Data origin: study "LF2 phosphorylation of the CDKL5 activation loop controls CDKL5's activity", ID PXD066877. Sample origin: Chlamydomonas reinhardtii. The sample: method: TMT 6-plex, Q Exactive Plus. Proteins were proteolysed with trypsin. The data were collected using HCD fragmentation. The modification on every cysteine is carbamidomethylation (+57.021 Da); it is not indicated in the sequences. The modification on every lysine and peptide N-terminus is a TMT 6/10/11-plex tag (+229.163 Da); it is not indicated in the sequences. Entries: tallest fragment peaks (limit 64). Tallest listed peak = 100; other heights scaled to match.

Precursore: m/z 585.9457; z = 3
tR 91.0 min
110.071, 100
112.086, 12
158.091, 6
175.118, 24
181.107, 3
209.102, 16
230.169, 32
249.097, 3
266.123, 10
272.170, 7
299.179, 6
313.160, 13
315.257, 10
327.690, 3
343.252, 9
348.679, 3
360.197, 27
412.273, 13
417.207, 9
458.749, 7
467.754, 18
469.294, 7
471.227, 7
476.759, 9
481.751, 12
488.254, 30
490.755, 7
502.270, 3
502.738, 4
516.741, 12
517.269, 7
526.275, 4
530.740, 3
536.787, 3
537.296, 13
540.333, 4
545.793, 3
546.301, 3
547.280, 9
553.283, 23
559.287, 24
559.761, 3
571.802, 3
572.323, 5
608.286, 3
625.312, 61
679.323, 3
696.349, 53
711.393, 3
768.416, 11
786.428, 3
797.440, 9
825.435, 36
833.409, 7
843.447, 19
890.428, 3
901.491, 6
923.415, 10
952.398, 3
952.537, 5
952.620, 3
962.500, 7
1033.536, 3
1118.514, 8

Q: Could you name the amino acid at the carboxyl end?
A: Arginine, written R.

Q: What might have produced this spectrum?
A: IS(+79.97)GAGGGGGHAHQGQR, probability 99%

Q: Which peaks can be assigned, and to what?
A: imm(H) at 110.071, imm(R-17) at 112.086, y1-17 at 158.091, y1 at 175.118, internal HA-28 at 181.107, internal HA at 209.102, tag ion at 230.169, internal HQ at 266.123, y5(2+) at 313.160, a1 at 315.257, b1 at 343.252, y6(2+) at 348.679, y3 at 360.197, b2-98 at 412.273, y7(2+) at 417.207, b3-98 at 469.294, y4-17 at 471.227, b10-98(2+) at 481.751, y4 at 488.254, y10(2+) at 502.738, b11-98(2+) at 517.269, b10(2+) at 530.740, b4-98 at 540.333, parent-98(3+) at 553.283, y12(2+) at 559.761, y5-17 at 608.286, y5 at 625.312, y6-17 at 679.323, y6 at 696.349, b7-98 at 711.393, b8-98 at 768.416, b9-98 at 825.435, y7 at 833.409, y8 at 890.428, b9 at 923.415, b10-98 at 962.500, b11-98 at 1033.536, y12 at 1118.514